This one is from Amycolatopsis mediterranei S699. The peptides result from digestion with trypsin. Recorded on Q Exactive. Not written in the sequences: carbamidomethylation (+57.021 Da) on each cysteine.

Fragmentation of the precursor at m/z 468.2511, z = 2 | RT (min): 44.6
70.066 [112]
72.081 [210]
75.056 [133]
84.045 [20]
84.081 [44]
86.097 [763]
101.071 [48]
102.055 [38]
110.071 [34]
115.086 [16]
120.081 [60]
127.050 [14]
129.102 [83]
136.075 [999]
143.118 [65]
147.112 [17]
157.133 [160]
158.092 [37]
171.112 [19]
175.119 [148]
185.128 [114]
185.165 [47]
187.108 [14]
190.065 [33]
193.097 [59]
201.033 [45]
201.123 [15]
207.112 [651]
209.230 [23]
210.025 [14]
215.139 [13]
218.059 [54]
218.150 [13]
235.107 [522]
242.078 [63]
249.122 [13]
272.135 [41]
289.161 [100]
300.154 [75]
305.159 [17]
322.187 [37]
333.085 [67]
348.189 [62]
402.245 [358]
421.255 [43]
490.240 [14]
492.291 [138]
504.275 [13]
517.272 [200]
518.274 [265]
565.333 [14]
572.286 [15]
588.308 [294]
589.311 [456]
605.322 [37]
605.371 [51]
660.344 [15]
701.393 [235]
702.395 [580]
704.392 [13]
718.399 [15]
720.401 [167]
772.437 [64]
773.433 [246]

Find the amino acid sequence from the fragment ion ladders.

In neutral form, the 2+ precursor at m/z 468.2511 has a mass of 934.488 Da.

y ladder, starting at 19.018 for water plus a proton, read from the C-terminus:
y1 175.119: +156.101 = R
y? 289.161: +114.042 = tentatively N, or G + G
y? 402.245: +113.084 = L/I
y? 517.272: +115.027 = D
y? 588.308: +71.036 = A
y? 701.393: +113.085 = L/I
y? 772.437: +71.044 = A
Subtract the last y ion from the whole peptide (MH+): 163.06 = Y

b ladder as read from the N-terminus, with a proton (1.007) as the base:
b2 235.107: +234.100 = possibly A + Y, or F + S, or H + P
b3 348.189: +113.082 = L/I

Combined: YALADL[114.042]R. These steps give only the mass of each gap. Each L may be isoleucine.

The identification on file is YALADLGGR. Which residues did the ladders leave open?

114.042 Da is GG, whose residues add up to 114.043.
Its calculated mass is 934.487 Da, and the precursor gives 934.488.

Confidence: 99%
Matched peaks: 86.10 (immonium L/I), 136.08 (immonium Y), 143.12 (internal LG-CO), 157.13 (internal AL-CO), 158.09 (y_1-NH3), 171.11 (internal LG), 175.12 (y_1), 185.13 (internal AL), 207.11 (a_2), 235.11 (b_2), 272.14 (y_3-NH3), 289.16 (y_3), 300.15 (internal LAD), 348.19 (b_3), 402.25 (y_4), 517.27 (y_5), 588.31 (y_6), 701.39 (y_7), 772.44 (y_8)